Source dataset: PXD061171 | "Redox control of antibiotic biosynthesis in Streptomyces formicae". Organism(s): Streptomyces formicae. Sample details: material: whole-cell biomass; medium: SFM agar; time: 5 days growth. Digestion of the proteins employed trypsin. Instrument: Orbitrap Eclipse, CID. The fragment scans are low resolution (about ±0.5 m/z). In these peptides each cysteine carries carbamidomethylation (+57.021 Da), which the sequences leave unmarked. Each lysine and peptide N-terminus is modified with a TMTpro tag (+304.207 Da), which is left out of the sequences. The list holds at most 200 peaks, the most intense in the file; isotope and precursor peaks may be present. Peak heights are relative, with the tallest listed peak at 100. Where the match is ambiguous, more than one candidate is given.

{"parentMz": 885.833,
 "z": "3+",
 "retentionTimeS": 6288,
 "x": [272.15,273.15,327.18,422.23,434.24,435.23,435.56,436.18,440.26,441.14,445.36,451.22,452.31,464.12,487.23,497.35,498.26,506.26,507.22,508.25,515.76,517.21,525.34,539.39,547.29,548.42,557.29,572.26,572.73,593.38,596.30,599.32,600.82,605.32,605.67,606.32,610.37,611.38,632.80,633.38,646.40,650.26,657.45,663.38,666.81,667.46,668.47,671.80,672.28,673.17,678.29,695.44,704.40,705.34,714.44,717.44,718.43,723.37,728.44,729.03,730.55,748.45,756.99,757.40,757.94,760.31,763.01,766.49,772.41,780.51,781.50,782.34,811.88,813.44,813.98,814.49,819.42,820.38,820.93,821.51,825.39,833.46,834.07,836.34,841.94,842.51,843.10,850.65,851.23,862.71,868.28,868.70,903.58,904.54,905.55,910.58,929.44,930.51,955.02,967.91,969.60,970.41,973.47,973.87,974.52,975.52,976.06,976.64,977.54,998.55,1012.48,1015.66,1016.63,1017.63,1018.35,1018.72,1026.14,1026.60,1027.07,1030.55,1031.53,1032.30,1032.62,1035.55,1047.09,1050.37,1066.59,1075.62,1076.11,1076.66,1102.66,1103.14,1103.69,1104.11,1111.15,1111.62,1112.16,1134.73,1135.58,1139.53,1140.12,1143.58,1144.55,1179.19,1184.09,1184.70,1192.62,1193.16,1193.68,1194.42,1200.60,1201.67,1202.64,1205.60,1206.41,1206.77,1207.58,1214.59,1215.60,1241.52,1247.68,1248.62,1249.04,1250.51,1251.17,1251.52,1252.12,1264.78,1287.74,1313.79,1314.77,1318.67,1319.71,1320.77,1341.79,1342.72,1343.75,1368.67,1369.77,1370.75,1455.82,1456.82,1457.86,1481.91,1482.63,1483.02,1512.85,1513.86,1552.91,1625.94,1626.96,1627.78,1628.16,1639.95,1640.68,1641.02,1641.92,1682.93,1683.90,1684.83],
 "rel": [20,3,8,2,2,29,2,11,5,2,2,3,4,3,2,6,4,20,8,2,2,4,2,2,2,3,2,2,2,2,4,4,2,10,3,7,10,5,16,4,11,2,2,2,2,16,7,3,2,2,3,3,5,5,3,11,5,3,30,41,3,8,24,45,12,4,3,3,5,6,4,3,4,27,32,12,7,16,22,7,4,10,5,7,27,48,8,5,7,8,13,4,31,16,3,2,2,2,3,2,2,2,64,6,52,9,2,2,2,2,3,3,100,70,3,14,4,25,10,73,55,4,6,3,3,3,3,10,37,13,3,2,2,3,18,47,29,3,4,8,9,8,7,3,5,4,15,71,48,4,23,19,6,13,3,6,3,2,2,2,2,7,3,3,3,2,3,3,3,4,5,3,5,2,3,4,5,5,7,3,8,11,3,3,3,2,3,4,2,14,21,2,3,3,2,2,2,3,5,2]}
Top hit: ELVAWLPTQLGLGPGDVVAYPR
Confidence: 99%
Modifications: only the fixed ones; Molecular formula: C118[13C]7H196N28[15N]2O33; Theoretical neutral mass: 2654.4757 Da; Bond coverage: 17 of 21; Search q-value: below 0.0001; Protein: N-succinyl-L,L-diaminopimelate aminotransferase alternative (KY5_5242, A0A291QEM9); Location: 98-119; Residues the ladder does not order: P7-Q9, P14-G15, P21-R22
Peak labels:
- 272.15: y2
- 434.24: b1
- 435.23: y3
- 506.26: y4
- 507.22: y4 isotope
- 547.29: b2
- 600.82: y12 2+
- 605.32: y5
- 646.40: b3
- 657.45: y13 2+
- 704.40: y6
- 717.44: b4
- 718.43: b4 isotope
- 728.44: b10 2+
- 757.40: b11 2+
- 813.44: b12 2+
- 819.42: y7
- 820.93: y16 2+
- 833.46: b13-H2O 2+ or b13-NH3 2+
- 841.94: b13 2+
- 903.58: b5
- 904.54: b5 isotope
- 973.47: y9
- 1012.48: y10-H2O
- 1016.63: b6
- 1017.63: b6 isotope
- 1030.55: y10
- 1031.53: y10 isotope
- 1076.11: b18 2+
- 1111.15: b19 2+
- 1143.58: y11
- 1144.55: y11 isotope
- 1193.16: b20 2+
- 1200.60: y12
- 1201.67: y12 isotope
- 1313.79: y13
- 1342.72: b9
- 1455.82: b10
- 1512.85: b11
- 1625.94: b12
- 1639.95: y16
- 1682.93: b13